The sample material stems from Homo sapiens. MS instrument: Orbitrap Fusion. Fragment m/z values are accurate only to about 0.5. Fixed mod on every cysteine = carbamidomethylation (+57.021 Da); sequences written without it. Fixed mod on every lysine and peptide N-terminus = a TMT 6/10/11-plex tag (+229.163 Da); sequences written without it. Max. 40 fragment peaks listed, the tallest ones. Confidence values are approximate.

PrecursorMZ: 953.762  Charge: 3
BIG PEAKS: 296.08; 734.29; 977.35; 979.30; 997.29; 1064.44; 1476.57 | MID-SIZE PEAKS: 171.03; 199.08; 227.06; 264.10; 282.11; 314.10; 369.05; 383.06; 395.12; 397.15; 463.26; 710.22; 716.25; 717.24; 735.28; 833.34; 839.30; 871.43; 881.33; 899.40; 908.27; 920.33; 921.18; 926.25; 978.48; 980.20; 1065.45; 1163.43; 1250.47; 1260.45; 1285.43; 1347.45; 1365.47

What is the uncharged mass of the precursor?
By the relation M = (m/z − 1.00728) × 3, M is 2858.264 Da.

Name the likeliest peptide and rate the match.
S[Phospho]PSEESAPTTSPESVSGSVPSSGSSGR
How sure: confident, 98%

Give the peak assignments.
734.29 -> y8, 1064.44 -> y12, 979.30 -> b7-H2O, 1476.57 -> y16, 997.29 -> b7, 977.35 -> y11, 397.15 -> b1, 1250.47 -> y14, 908.27 -> b6-H2O, 1365.47 -> b11-H2O, 839.30 -> b5, 1163.43 -> y13, 899.40 -> b7-H3PO4, 920.33 -> y10, 1065.45 -> y12 iso1, 833.34 -> y9, 716.25 -> y8-H2O, 978.48 -> y11 iso1, 735.28 -> y8 iso1, 710.22 -> b4, 980.20 -> b7-H2O iso1, 926.25 -> b6, 369.05 -> a1, 1285.43 -> b11-H3PO4, 463.26 -> y5

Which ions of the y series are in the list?
y5, y8, y9, y10, y11, y12, y13, y14 and y16.